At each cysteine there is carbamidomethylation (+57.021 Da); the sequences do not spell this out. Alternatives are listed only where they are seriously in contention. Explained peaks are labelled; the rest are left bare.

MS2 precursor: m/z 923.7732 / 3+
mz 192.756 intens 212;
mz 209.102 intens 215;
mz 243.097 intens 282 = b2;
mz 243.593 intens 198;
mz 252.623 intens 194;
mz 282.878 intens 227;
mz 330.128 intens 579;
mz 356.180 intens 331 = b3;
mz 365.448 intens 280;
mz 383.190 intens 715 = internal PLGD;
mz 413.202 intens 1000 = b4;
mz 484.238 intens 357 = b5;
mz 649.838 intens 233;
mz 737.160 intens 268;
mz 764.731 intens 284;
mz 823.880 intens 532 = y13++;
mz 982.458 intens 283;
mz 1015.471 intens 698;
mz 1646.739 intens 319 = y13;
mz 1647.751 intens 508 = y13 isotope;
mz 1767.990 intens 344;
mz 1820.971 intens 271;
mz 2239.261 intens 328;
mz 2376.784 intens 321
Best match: [Acetyl]-AELGAGSLPLGDPAFNYQEHELNER [0.60]
Measured neutral mass: 2768.298 Da

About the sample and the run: The sample comes from Sparus aurata. Sample conditions: material: skin mucus; treatment: hypoxia. The digest was prepared with trypsin. The spectra were recorded on Q Exactive.